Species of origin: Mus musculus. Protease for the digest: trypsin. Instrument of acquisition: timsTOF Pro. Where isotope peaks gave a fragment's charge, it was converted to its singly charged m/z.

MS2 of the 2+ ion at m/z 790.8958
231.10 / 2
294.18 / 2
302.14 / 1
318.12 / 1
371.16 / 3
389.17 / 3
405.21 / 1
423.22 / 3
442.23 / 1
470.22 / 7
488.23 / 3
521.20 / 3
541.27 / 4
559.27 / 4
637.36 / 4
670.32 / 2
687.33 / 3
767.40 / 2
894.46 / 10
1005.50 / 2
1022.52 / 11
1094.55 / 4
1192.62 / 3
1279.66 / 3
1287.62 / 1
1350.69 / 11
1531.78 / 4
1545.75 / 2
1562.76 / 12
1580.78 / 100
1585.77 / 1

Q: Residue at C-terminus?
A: Lysine, symbol K.

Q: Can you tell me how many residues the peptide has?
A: 13 amino acid residues.

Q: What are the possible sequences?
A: TEASVAQQEK[+86.0368]EFK
Estimated probability: 90%

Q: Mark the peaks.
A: 231.10 -> b2, 294.18 -> y2, 302.14 -> b3, 371.16 -> b4-H2O, 389.17 -> b4, 405.21 -> y3-H2O, 423.22 -> y3, 470.22 -> b5-H2O, 488.23 -> b5, 541.27 -> b6-H2O, 559.27 -> b6, 637.36 -> y4, 687.33 -> b7, 894.46 -> y6, 1005.50 -> y7-NH3, 1022.52 -> y7, 1192.62 -> y9, 1279.66 -> y10, 1287.62 -> b11, 1350.69 -> y11, 1580.78 -> parent